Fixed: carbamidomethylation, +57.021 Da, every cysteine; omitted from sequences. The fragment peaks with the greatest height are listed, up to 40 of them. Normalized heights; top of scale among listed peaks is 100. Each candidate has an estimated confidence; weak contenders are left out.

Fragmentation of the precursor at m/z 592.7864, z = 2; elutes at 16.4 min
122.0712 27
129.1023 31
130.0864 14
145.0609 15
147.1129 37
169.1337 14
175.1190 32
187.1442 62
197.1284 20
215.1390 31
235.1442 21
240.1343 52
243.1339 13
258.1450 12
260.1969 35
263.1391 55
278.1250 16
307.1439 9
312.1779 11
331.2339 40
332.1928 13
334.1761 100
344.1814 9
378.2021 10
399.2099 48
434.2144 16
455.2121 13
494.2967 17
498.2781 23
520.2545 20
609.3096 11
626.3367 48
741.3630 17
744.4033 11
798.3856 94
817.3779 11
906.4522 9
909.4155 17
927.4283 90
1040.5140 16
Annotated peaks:
145.0609: b1
175.1190: y1
215.1390: internal LE-CO
240.1343: b2-H2O
243.1339: internal LE
258.1450: b2
312.1779: y2
399.2099: y3
455.2121: y8-H2O^2
498.2781: y4
609.3096: y5-NH3
626.3367: y5
741.3630: y6
798.3856: y7
909.4155: y8-H2O
927.4283: y8
1040.5140: y9
Assignment: (+43.01)-TLEGDQVSHR (very strong)
Modifications: carbamylation on the N-terminus | Theoretical neutral mass: 1183.5582 Da | Precursor mass error: +0.1 ppm | Explained intensity: 48% | Backbone bonds with an ion: 9 of 9 | Source protein: Structural maintenance of chromosomes protein 3 (SMC3, Q9UQE7) | Position in protein: 652-661 | Taxon: Homo sapiens

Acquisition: The sample material stems from Homo sapiens. Sample details: clinical group: histologically normal; time: adult; material: monocytes; extract: basic reversed-phase peptide fractionation; method: basic reversed-phase fractionation, LTQ Orbitrap Elite; fraction: 07. The spectra were recorded with HCD fragmentation.